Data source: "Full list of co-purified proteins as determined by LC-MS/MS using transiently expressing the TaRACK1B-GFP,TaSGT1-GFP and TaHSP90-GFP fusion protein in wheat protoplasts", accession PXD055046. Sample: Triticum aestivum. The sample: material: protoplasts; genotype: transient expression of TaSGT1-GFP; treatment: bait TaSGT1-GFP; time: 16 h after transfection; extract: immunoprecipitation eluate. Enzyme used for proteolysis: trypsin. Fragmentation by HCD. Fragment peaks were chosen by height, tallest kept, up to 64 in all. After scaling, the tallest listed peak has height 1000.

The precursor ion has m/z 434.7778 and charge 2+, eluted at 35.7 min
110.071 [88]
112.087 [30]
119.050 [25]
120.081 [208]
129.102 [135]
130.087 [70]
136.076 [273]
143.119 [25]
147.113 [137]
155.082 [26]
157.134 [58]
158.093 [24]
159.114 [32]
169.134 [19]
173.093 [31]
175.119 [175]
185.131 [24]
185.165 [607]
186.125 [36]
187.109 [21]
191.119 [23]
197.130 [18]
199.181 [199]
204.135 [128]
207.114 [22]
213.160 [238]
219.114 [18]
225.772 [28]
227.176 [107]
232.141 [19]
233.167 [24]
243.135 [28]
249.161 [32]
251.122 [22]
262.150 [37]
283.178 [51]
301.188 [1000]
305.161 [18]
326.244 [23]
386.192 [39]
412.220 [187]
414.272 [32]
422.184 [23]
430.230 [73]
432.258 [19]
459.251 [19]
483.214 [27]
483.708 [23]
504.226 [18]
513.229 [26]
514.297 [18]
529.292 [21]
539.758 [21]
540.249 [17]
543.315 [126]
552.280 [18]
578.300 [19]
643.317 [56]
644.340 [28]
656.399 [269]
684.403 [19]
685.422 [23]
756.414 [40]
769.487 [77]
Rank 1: VLLLEPGK
Chance of being right: 99%
Theoretical neutral mass: 867.5430 Da
Matched intensity: 66%
Bond coverage: 7 of 7
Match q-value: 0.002
Precursor neutral mass: 867.541 Da
Interpreted peaks:
110.071 [88] n/a
112.087 [30] n/a
119.050 [25] n/a
120.081 [208] n/a
129.102 [135] y1-18
130.087 [70] y1-17
136.076 [273] n/a
143.119 [25] n/a
147.113 [137] y1
155.082 [26] PG internal
157.134 [58] n/a
158.093 [24] n/a
159.114 [32] n/a
169.134 [19] n/a
173.093 [31] n/a
175.119 [175] n/a
185.131 [24] n/a
185.165 [607] a2
186.125 [36] y2-18
187.109 [21] y2-17
191.119 [23] n/a
197.130 [18] n/a
199.181 [199] LL-28 internal
204.135 [128] y2
207.114 [22] n/a
213.160 [238] b2
219.114 [18] n/a
225.772 [28] n/a
227.176 [107] LL internal
232.141 [19] n/a
233.167 [24] n/a
243.135 [28] LE internal
249.161 [32] n/a
251.122 [22] n/a
262.150 [37] n/a
283.178 [51] y3-18
301.188 [1000] y3
305.161 [18] n/a
326.244 [23] b3
386.192 [39] n/a
412.220 [187] y4-18
414.272 [32] n/a
422.184 [23] n/a
430.230 [73] y4
432.258 [19] n/a
459.251 [19] n/a
483.214 [27] n/a
483.708 [23] n/a
504.226 [18] n/a
513.229 [26] n/a
514.297 [18] n/a
529.292 [21] n/a
539.758 [21] n/a
540.249 [17] n/a
543.315 [126] y5
552.280 [18] n/a
578.300 [19] n/a
643.317 [56] n/a
644.340 [28] n/a
656.399 [269] y6
684.403 [19] n/a
685.422 [23] n/a
756.414 [40] n/a
769.487 [77] y7